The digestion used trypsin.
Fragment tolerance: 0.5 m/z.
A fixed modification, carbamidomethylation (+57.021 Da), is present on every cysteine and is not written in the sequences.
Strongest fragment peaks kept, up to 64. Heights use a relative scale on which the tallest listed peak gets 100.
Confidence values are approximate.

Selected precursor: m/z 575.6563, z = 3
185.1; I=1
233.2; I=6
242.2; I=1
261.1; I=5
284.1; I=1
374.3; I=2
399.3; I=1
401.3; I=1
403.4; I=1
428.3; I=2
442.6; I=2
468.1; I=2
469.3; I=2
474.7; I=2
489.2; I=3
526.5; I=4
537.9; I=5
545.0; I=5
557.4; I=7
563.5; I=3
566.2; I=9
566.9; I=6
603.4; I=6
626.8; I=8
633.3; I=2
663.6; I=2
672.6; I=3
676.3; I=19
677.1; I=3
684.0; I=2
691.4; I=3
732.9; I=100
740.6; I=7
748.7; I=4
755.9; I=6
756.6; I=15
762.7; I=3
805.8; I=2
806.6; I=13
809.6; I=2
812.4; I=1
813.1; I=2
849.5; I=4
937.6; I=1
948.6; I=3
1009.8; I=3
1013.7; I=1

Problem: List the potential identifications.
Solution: IFLVEK(+8)GDVINYNGK(+8)
Posterior probability: 99%
Alternative assignments: none

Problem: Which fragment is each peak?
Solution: 732.9 (y13^2); 676.3 (y12^2); 806.6 (y14^2); 626.8 (y11^2); 603.4 (y5); 233.2 (a2); 261.1 (b2); 691.4 (b12-18^2); 1009.8 (b9); 374.3 (b3)

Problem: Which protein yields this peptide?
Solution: Ribonuclease J 2 (rnj2, Q99UJ7), residues 415 to 429.